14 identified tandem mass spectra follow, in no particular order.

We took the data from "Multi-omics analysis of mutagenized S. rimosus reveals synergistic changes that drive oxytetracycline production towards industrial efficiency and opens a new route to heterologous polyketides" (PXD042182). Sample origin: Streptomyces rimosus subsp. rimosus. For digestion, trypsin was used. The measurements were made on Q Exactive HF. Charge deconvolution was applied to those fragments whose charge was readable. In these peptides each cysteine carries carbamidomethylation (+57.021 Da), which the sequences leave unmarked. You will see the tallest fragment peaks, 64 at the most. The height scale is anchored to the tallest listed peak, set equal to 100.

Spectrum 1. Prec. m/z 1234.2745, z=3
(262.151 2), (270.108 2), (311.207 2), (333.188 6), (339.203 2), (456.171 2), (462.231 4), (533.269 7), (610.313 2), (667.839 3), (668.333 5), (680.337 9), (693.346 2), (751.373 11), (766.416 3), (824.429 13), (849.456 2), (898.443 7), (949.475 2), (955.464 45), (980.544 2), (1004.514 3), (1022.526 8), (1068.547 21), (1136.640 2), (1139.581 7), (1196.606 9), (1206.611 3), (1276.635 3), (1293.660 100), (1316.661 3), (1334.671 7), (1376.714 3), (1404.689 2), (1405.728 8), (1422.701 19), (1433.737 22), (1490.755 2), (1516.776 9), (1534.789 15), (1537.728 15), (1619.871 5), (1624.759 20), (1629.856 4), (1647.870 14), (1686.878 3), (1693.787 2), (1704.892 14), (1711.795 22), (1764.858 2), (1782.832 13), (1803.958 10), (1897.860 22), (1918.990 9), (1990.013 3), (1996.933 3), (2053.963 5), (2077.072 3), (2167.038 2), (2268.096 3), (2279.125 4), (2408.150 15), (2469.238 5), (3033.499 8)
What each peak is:
262.151 y2
270.108 b3
333.188 y3
339.203 internal PGAI
456.171 b5
462.231 y4
533.269 y5
667.839 b13 2+
680.337 y6
751.373 y7
824.429 b8
898.443 y8
955.464 y9
1004.514 b10-H2O
1022.526 b10
1068.547 y10
1139.581 y11
1196.606 y12
1206.611 b12
1276.635 y13-NH3
1293.660 y13
1316.661 b13-H2O
1334.671 b13
1404.689 y14-H2O
1422.701 y14
1433.737 b14
1516.776 b15-H2O
1534.789 b15
1537.728 y15
1619.871 a16
1624.759 y16
1629.856 b16-H2O
1647.870 b16
1686.878 b17-H2O
1693.787 y17-H2O
1704.892 b17
1711.795 y17
1764.858 y35-H2O 2+
1782.832 y18
1803.958 b18
1897.860 y19
1918.990 b19
1990.013 b20
1996.933 y20
2053.963 y21
2077.072 b21
2167.038 y22
2268.096 y23
2279.125 b23
2408.150 b24
3033.499 y30
Proposed sequence: GPDGELVRPTPSQVTLGVDASSDEPGAIGFAFAEASR (99%)
Molecular formula: C160H250N44O57
Matched intensity: 93%
Backbone bonds with an ion: 29 of 36

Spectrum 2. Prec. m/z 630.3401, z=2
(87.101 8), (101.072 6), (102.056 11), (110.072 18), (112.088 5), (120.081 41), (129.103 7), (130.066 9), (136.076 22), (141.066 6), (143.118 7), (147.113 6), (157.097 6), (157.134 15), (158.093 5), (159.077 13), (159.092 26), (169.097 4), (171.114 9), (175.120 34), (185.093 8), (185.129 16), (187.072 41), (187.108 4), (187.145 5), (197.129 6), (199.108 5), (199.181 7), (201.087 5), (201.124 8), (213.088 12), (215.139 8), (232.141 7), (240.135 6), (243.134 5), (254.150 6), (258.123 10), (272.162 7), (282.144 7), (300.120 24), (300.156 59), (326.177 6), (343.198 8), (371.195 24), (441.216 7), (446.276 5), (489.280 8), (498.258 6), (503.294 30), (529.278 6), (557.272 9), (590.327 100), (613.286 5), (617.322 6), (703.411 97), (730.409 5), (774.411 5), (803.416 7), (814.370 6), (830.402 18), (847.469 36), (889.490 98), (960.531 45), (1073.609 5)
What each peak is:
102.056 imm E
112.088 imm R-NH3
143.118 internal LG-CO
157.134 internal LA-CO
158.093 y1-NH3
159.077 a2
159.092 imm W
171.114 internal LG
175.120 y1
185.129 internal LA
187.072 b2
187.145 internal TL-CO
197.129 internal TL-H2O
201.124 internal LS
215.139 internal TL
232.141 y2
243.134 internal EL
258.123 internal AW
272.162 a3
282.144 b3-H2O
300.156 b3
343.198 a4
371.195 b4
446.276 y4
503.294 y5
529.278 a5
557.272 b5
590.327 y6
703.411 y7
889.490 y8
960.531 y9
1073.609 y10
Proposed sequence: GELAWLSGTLGR (99%)
Molecular formula: C56H90N16O17
Matched intensity: 69%
Backbone bonds with an ion: 9 of 11

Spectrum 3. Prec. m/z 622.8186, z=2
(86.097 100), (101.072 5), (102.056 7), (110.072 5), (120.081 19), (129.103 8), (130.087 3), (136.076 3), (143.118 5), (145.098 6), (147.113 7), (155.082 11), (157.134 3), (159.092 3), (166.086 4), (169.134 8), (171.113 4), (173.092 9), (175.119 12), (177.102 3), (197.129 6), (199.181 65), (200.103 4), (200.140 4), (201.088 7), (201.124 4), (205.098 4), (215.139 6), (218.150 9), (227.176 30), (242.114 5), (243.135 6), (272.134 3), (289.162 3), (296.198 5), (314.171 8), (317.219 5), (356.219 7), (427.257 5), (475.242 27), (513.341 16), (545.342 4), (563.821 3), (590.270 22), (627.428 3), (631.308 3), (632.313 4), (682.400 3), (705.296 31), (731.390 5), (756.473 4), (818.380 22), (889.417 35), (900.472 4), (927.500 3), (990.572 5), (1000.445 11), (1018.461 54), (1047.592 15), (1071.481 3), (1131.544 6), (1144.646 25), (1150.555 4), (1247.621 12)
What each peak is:
86.097 imm L/I
102.056 imm E
159.092 imm W
173.092 internal EA-CO
175.119 y1
199.181 a2
201.088 internal EA
215.139 internal LE-CO
227.176 b2
243.135 internal LE
272.134 y2-NH3
289.162 y2
314.171 internal LEA
356.219 b3
427.257 b4
475.242 y3
590.270 y4
705.296 y5
818.380 y6
889.417 y7
1000.445 y8-H2O
1018.461 y8
1131.544 y9
Proposed sequence: LLEAIDDWNR (99%)
Molecular formula: C55H85N15O18
Matched intensity: 65%
Backbone bonds with an ion: 9 of 9

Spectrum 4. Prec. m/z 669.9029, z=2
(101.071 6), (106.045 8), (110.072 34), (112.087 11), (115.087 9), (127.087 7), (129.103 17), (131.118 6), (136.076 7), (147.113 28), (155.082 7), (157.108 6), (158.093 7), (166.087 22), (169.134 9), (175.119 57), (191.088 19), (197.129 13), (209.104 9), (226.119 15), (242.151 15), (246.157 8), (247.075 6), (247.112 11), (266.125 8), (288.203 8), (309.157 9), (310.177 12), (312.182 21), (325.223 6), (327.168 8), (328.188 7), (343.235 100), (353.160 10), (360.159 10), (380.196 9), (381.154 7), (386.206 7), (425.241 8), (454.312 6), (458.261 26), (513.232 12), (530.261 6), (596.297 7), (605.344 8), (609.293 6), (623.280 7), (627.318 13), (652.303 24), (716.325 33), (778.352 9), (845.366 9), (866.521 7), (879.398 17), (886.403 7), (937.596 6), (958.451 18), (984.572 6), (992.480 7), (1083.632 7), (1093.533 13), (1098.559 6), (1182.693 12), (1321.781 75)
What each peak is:
101.071 imm Q
112.087 imm R-NH3
157.108 y1-H2O
158.093 y1-NH3
175.119 y1
454.312 b4
866.521 b9
984.572 y10
1083.632 y11
1182.693 y12
Proposed sequence: RVVVLGGGQVAQR (90%)
Molecular formula: C57H103N21O16
Matched intensity: 14%
Backbone bonds with an ion: 6 of 12

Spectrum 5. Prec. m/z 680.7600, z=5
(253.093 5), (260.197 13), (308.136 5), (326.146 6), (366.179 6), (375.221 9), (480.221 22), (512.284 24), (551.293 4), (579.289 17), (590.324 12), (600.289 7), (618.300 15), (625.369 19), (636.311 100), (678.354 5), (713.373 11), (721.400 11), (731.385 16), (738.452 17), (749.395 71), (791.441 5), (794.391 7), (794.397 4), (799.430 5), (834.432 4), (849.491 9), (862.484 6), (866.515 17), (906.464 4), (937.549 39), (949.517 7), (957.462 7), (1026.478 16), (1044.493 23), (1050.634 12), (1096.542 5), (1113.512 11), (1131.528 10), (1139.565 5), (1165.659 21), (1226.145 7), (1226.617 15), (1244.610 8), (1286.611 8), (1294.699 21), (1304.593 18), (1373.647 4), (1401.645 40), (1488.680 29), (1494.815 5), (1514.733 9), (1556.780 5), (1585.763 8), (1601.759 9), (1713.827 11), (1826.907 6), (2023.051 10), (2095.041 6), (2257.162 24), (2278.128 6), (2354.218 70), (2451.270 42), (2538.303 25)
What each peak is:
253.093 internal HD
260.197 y2
308.136 b3-H2O
326.146 b3
366.179 internal HDI
375.221 y3
480.221 b5
512.284 y4
551.293 a6
579.289 b6
600.289 internal PHHDI
618.300 b7-H2O
625.369 y5
636.311 b7
721.400 a8
731.385 b8-H2O
738.452 y6
749.395 b8
849.491 y7-NH3
862.484 b9
866.515 y7
937.549 y8
949.517 b10
1050.634 y9
1165.659 y10
1226.145 y21 2+
1294.699 y11
1494.815 y13
2023.051 y17
2257.162 y19
2354.218 y20
2451.270 y21
2538.303 y22
Proposed sequence: HSTPGVGLISPPPHHDIYSIEDLAQLIHDLK (99%)
Molecular formula: C154H239N41O46
Matched intensity: 68%
Backbone bonds with an ion: 21 of 30

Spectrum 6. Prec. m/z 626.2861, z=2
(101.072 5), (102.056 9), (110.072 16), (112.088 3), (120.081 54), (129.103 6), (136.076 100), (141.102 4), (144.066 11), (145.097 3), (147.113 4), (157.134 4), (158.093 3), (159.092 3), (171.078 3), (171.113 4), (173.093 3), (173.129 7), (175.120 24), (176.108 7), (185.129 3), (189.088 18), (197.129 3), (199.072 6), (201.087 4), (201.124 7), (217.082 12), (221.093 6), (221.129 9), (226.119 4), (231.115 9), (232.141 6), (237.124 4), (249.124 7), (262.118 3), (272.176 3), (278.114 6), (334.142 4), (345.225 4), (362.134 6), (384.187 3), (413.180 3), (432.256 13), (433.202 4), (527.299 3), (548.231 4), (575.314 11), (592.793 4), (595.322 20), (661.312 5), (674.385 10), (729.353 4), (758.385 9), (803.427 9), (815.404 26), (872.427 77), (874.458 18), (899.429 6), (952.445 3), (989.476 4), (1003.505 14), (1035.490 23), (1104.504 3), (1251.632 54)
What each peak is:
112.088 imm R-NH3
136.076 imm Y
158.093 y1-NH3
171.113 internal LG
173.129 internal SL-CO
175.120 y1
189.088 a2
199.072 b2-H2O
201.124 internal SL
217.082 b2
221.093 internal YG
232.141 y2
278.114 internal YGG
345.225 y3
362.134 b3-H2O
432.256 y4
595.322 y5
758.385 y6
815.404 y7
872.427 y8
1035.490 y9
Proposed sequence: DTYGGYYSLGR (99%)
Molecular formula: C56H78N14O19
Matched intensity: 52%
Backbone bonds with an ion: 9 of 10

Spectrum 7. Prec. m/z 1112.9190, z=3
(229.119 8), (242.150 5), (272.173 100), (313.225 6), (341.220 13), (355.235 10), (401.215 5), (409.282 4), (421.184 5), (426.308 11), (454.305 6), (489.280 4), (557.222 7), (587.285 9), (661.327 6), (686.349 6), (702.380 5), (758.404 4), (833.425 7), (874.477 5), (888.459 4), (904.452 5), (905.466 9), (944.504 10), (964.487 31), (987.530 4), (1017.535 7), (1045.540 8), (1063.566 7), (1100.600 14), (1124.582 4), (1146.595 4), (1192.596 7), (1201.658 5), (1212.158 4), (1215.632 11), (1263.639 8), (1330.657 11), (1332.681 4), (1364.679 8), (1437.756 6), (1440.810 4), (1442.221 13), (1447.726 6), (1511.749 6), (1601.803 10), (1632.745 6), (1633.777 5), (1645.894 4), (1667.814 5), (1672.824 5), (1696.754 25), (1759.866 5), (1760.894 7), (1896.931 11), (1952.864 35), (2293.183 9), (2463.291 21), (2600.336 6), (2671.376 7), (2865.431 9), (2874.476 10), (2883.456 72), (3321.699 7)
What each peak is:
242.150 internal LAG
341.220 internal LAGV
355.235 b4
401.215 y3
421.184 internal PDAH
426.308 a5
454.305 b5
702.380 y6
874.477 b9
944.504 y8
1100.600 y10
1215.632 y11
1330.657 y12
1440.810 b15
1442.221 y28 2+
1511.749 y30-NH3 2+
1601.803 y15
1672.824 y16
1759.866 y17
1896.931 y18
2463.291 y24
2600.336 y25
2671.376 y26
2865.431 y28-H2O
2883.456 y28
Proposed sequence: LLAGVPDAHPVTAVVHSAGTLDDGVIESLTPER (90%)
Molecular formula: C146H238N40O49
Matched intensity: 41%
Backbone bonds with an ion: 15 of 32

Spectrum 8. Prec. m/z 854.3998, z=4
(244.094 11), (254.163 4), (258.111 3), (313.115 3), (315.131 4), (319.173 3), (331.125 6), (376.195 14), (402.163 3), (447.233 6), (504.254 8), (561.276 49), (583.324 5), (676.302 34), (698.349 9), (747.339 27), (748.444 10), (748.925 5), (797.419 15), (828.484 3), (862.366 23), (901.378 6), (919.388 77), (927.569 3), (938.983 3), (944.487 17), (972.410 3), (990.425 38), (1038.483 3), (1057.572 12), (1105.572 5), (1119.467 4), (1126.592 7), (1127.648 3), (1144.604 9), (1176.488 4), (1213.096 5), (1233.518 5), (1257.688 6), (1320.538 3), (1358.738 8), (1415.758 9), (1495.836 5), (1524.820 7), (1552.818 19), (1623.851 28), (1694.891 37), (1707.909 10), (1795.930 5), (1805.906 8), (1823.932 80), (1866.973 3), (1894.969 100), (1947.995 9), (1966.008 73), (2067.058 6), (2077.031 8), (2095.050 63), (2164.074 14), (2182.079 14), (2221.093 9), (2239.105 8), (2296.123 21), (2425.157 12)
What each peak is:
244.094 internal GGE
254.163 b2
258.111 internal GEA
315.131 internal GGEA
319.173 y3
331.125 internal ESGG
376.195 y4
447.233 y5
504.254 y6
561.276 y7
583.324 b5
676.302 y8
698.349 b6
747.339 y9
797.419 b7
862.366 y10
901.378 y11-H2O
919.388 y11
938.983 b18-H2O 2+
944.487 b8
972.410 y12-H2O
990.425 y12
1057.572 b9
1119.467 y13
1126.592 b10-H2O
1144.604 b10
1176.488 y14
1213.096 b24 2+
1233.518 y15
1257.688 b11
1320.538 y16
1358.738 b12
1415.758 b13
1524.820 a14
1552.818 b14
1623.851 b15
1694.891 b16
1795.930 a17
1823.932 b17
1866.973 a18
1894.969 b18
1947.995 b19-H2O
1966.008 b19
2067.058 a20
2077.031 b20-H2O
2095.050 b20
2164.074 b21-H2O
2182.079 b21
2221.093 b22-H2O
2239.105 b22
2296.123 b23
2425.157 b24
Proposed sequence: RPTLDDVFISLTGHAAEAAESGGEAGDADGGAGSGR (99%)
Molecular formula: C140H220N44O56
Matched intensity: 94%
Backbone bonds with an ion: 30 of 35

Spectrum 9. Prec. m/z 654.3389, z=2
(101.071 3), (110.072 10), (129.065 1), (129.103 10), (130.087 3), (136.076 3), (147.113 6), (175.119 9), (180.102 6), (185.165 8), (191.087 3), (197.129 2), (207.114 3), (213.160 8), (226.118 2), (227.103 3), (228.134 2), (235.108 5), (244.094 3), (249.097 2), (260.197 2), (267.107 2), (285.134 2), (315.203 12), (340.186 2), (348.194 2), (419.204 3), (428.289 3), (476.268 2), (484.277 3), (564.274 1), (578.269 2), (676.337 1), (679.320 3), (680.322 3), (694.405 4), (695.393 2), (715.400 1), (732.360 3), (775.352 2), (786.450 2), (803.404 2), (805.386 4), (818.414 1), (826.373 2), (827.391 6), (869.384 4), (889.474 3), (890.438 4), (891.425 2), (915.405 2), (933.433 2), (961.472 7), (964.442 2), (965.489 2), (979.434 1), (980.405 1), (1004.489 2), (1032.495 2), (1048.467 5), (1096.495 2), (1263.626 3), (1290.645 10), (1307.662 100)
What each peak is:
101.071 imm Q
175.119 y1
419.204 b3
889.474 y8
1004.489 y9
1307.662 precursor
Proposed sequence: RFDAEATTLQR (90%)
Molecular formula: C55H90N18O19
Matched intensity: 38%
Backbone bonds with an ion: 3 of 10

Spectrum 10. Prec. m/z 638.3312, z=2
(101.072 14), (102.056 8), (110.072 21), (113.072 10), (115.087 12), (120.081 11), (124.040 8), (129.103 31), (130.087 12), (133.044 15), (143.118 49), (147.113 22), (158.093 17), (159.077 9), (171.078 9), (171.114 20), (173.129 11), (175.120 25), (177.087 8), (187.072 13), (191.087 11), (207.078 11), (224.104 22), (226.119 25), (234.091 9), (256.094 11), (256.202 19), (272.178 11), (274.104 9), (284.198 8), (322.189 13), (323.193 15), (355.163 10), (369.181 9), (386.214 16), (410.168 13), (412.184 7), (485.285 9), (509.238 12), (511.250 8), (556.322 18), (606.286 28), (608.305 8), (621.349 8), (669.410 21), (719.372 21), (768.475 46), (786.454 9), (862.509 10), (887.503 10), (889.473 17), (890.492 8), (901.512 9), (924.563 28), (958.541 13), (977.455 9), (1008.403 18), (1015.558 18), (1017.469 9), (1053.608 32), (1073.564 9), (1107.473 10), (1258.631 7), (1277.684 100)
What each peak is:
102.056 imm E
129.103 y1-H2O
130.087 y1-NH3
147.113 y1
159.077 a2
187.072 b2
256.094 b3-H2O
274.104 b3
369.181 b4-H2O
606.286 y7
719.372 y8
889.473 y10
Proposed sequence: GESIGLIGSNGSGK (90%)
Molecular formula: C52H90N16O21
Matched intensity: 18%
Backbone bonds with an ion: 6 of 13

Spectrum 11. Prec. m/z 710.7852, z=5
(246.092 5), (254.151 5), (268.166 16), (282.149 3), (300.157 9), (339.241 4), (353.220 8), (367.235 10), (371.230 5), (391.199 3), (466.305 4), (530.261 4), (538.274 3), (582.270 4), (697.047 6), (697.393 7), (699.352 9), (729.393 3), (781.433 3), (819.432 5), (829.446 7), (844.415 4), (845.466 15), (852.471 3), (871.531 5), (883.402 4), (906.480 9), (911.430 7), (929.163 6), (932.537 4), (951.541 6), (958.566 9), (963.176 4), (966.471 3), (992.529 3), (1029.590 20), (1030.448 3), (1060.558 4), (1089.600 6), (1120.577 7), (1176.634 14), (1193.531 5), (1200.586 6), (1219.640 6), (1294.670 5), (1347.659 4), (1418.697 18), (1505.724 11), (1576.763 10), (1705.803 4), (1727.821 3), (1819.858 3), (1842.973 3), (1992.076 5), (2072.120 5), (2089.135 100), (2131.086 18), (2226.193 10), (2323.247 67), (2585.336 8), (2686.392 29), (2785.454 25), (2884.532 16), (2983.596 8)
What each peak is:
254.151 internal GVP
268.166 internal VPA
282.149 b3-H2O
300.157 b3
367.235 internal LGVP
466.305 internal PAVVV
538.274 y4
697.047 y19 3+
929.163 y25 3+
932.537 y8
1029.590 y9
1219.640 y22 2+
1992.076 y18
2072.120 y19-NH3
2089.135 y19
2226.193 b21
2323.247 y21
2585.336 y23
2686.392 y24
2785.454 y25
2884.532 y26
2983.596 y27
Proposed sequence: ELGVPAVVVTFDPHPSEVVRPGTHPPLLAPHER (90%)
Molecular formula: C162H253N45O45
Matched intensity: 58%
Backbone bonds with an ion: 14 of 32

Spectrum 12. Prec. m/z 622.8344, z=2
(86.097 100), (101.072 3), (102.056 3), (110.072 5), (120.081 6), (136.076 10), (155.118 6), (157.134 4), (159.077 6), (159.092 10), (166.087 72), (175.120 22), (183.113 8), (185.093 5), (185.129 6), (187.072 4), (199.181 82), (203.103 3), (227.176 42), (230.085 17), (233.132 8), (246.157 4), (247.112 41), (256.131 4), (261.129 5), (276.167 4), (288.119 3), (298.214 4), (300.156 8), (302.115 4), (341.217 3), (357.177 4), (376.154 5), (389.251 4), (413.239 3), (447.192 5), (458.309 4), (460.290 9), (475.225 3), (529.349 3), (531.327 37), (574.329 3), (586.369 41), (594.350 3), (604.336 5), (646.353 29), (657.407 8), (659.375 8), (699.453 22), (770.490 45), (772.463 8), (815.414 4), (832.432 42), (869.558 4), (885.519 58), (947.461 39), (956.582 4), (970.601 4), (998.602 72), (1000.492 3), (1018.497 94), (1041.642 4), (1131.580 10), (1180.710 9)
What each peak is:
86.097 imm L/I
157.134 internal LA-CO
159.077 internal AD-CO
159.092 imm W
175.120 y1
185.129 internal LA
187.072 internal AD
199.181 a2
227.176 b2
276.167 y2
298.214 b3
300.156 internal LAD
302.115 internal DW
389.251 y3
413.239 b4
460.290 y4
531.327 y5
646.353 y6
815.414 y7-NH3
832.432 y7
947.461 y8
1000.492 y9-H2O
1018.497 y9
1131.580 y10
Proposed sequence: LLADWDAALTR (99%)
Molecular formula: C56H89N15O17
Matched intensity: 52%
Backbone bonds with an ion: 10 of 10

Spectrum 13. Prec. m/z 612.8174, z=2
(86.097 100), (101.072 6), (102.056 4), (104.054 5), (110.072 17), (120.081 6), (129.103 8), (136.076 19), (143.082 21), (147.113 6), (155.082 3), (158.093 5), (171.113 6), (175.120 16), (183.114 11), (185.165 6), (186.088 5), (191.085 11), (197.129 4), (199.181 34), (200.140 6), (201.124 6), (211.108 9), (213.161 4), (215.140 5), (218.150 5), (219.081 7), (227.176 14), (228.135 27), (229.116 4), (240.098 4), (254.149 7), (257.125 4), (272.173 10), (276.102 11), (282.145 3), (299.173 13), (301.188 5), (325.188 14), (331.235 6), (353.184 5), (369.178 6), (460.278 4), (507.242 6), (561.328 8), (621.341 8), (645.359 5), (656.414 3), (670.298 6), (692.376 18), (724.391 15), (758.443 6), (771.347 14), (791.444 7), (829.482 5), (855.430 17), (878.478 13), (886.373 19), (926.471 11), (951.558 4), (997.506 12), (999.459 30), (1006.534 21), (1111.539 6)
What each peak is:
86.097 imm L/I
102.056 imm E
104.054 imm M
129.103 y1-H2O
136.076 imm Y
143.082 internal AA
147.113 y1
158.093 internal NA-CO
186.088 internal NA
200.140 a2
201.124 y2-NH3
211.108 b2-NH3
218.150 y2
228.135 b2
257.125 internal NAA
282.145 b3-NH3
299.173 b3
331.235 y3
353.184 b4-NH3
460.278 y4
561.328 y5
724.391 y6
855.430 y7
926.471 y8
997.506 y9
Proposed sequence: LNAAMYTELAK (99%)
Molecular formula: C54H89N13O17S
Matched intensity: 46%
Backbone bonds with an ion: 9 of 10

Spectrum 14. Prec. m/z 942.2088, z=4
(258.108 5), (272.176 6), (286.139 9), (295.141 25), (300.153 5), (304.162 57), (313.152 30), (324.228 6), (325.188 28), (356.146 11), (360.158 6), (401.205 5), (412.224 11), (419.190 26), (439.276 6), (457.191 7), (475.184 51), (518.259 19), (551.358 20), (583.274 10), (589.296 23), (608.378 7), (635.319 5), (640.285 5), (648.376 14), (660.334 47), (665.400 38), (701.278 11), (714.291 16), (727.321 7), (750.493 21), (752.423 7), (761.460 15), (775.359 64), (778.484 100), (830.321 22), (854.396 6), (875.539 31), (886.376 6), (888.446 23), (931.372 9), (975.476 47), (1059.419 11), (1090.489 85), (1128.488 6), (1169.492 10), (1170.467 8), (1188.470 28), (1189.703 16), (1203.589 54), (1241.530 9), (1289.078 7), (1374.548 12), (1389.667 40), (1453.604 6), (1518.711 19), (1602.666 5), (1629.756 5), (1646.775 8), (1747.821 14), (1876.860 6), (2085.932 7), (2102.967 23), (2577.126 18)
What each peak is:
258.108 internal QE
286.139 internal AVD
295.141 internal PSQ-H2O
304.162 y2
313.152 internal PSQ
324.228 internal PII
325.188 b3
356.146 internal PEE
360.158 internal PDF
419.190 y3
457.191 internal PEET
475.184 internal PDFD
518.259 y4
551.358 b5
589.296 y5
608.378 b6
648.376 b7-NH3
660.334 y6
665.400 b7
701.278 internal PDFDPE
714.291 internal PEETQE
750.493 a8
761.460 b8-NH3
775.359 y7
778.484 b8
875.539 b9
888.446 y8
975.476 y9
1189.703 b12
1203.589 y11
1289.078 y22 2+
1389.667 y12
1518.711 y13
1629.756 y14-NH3
1646.775 y14
1747.821 y15
1876.860 y16
2085.932 y18-NH3
2102.967 y18
2577.126 y22
Proposed sequence: NPIIIGGLPSQVPDFDPEETQEWLDSLDAAVDER (99%)
Molecular formula: C166H253N41O59
Matched intensity: 77%
Backbone bonds with an ion: 22 of 33